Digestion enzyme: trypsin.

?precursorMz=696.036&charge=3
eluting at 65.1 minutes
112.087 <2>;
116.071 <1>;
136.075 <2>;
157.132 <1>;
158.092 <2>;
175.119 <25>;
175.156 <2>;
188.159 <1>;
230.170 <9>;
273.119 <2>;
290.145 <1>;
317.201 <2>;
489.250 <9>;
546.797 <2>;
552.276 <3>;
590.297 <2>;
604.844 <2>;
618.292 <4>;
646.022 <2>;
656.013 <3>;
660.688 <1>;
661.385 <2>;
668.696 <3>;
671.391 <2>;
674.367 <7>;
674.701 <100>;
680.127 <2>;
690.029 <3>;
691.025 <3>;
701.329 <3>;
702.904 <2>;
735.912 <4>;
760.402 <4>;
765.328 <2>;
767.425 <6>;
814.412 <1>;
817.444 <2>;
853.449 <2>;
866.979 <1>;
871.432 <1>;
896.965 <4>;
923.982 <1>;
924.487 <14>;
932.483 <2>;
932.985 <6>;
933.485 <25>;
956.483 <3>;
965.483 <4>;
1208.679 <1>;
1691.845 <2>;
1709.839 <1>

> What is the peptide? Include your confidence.
[TMT6plex]-SGDEM[Oxidation]IGLK[TMT6plex]EYVDR (secure, 99%)

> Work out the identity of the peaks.
112.087 (Imm-R-NH3), 136.075 (Imm-Y), 158.092 (y1-NH3), 175.119 (y1), 230.170 (intact tag), 273.119 (y2-NH3), 290.145 (y2), 317.201 (b1), 489.250 (b3), 552.276 (y4), 590.297 (a4), 604.844 (y8++), 618.292 (b4), 661.385 (y9++), 674.701 (precursor-CH4SO+++), 690.029 (precursor-H2O+++), 701.329 (b5-CH4SO), 765.328 (b5), 814.412 (b6-CH4SO), 871.432 (b7-CH4SO), 956.483 (b13++), 1208.679 (y8)